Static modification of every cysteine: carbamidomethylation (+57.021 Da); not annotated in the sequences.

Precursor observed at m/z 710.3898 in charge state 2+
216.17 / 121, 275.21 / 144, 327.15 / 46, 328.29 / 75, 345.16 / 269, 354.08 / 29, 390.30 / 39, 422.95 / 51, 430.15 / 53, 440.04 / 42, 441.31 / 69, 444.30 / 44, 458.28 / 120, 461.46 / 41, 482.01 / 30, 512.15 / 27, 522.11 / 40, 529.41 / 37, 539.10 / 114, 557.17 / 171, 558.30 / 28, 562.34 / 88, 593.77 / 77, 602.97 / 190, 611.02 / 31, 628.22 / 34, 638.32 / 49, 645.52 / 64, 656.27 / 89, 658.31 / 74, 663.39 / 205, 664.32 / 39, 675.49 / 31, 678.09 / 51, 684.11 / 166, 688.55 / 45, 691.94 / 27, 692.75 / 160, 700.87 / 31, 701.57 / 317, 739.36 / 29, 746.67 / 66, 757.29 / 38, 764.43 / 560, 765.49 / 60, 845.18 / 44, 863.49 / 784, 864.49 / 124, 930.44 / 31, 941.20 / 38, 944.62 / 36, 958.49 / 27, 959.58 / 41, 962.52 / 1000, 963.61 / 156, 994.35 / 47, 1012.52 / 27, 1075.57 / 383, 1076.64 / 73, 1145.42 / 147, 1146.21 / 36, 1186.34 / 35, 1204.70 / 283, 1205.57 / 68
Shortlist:
* SQEIVVTTTADKK	99%
Calculated mass: 1418.7617 Da | Precursor mass error: +2.4 ppm | Explained intensity: 77% | Cleavages seen: 10 of 12 | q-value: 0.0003 | Protein match: Phenylalanine--tRNA ligase beta subunit (pheT, A0ABY6HKW3) | Location: 281-293 | Species: Acetobacterium wieringae | Measured neutral mass: 1418.765 Da
Explained peaks: 216.17 (b2), 275.21 (y2), 327.15 (b3-H2O), 345.16 (b3), 390.30 (y3), 430.15 (a4), 441.31 (b4-NH3), 444.30 (y4-NH3), 458.28 (b4), 557.17 (b5), 558.30 (b5 13C), 562.34 (y5), 602.97 (y11++), 638.32 (b6-H2O), 656.27 (b6), 663.39 (y6), 664.32 (y6 13C), 701.57 (parent-H2O++), 739.36 (b7-H2O), 757.29 (b7), 764.43 (y7), 765.49 (y7 13C), 863.49 (y8), 864.49 (y8 13C), 944.62 (y9-H2O), 959.58 (b9), 962.52 (y9), 963.61 (y9 13C), 1012.52 (b10-H2O), 1075.57 (y10), 1076.64 (y10 13C), 1204.70 (y11), 1205.57 (y11 13C)

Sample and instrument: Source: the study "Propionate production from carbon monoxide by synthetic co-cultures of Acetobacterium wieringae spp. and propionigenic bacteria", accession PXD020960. The study's record names Acetobacterium wieringae and Anaerotignum neopropionicum DSM 3847. Sample details: strain: Acetobacterium wieringae strain JM + Anaerotignum neopropionicum DSM 3847; material: cell pellet; treatment: carbon monoxide with 20 mM acetate; medium: basal medium with 1 mM formate, 0.1 g/L yeast extract, 20 mM acetate, CO/N2/CO2 (50:30:20) headspace; time: day 4; extract: SDS lysate, in-gel trypsin digest; fraction: gel slice 1. Proteolysis was carried out with trypsin. Run on LTQ Orbitrap, fragmented with CID. Fragment tolerance: 0.5 m/z.